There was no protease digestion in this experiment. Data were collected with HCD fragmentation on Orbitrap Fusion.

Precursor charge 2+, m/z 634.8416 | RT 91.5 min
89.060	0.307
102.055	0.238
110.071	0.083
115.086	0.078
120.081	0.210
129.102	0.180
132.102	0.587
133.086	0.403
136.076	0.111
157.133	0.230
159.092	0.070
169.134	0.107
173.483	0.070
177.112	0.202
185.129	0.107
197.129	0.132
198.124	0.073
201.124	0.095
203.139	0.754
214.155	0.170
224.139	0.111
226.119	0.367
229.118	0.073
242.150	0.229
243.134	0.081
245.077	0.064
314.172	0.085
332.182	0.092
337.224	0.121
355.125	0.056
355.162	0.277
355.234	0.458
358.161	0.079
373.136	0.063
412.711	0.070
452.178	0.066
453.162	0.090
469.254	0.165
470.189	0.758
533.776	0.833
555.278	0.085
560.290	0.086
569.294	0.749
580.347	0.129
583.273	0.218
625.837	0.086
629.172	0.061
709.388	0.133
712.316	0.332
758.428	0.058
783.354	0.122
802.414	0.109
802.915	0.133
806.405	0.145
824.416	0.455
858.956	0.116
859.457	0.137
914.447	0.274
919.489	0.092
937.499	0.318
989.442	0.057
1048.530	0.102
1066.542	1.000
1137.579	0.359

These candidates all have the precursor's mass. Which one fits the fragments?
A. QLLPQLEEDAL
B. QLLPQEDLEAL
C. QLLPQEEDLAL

B, peptide QLLPQEDLEAL. Count the b and y ions that match: 8 for A, 13 for B and 10 for C.

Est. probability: 99%
Labelled peaks: [(102.055, "imm E"), (132.102, "y1"), (185.129, "y2-H2O"), (198.124, "internal PQ-CO"), (201.124, "internal DL-CO"), (203.139, "y2"), (214.155, "a2"), (224.139, "b2-H2O"), (226.119, "internal PQ"), (229.118, "internal DL"), (242.150, "b2"), (243.134, "internal LE"), (245.077, "internal ED"), (314.172, "y3-H2O"), (332.182, "y3"), (337.224, "b3-H2O"), (355.125, "internal QED-H2O"), (355.162, "internal PQE"), (355.234, "b3"), (358.161, "internal EDL"), (373.136, "internal QED"), (470.189, "internal PQED"), (560.290, "y5"), (580.347, "b5"), (583.273, "internal PQEDL"), (625.837, "prec-H2O^2"), (709.388, "b6"), (712.316, "internal PQEDLE"), (806.405, "b7-H2O"), (824.416, "b7"), (914.447, "y8"), (919.489, "b8-H2O"), (937.499, "b8"), (1048.530, "b9-H2O"), (1066.542, "b9"), (1137.579, "b10")]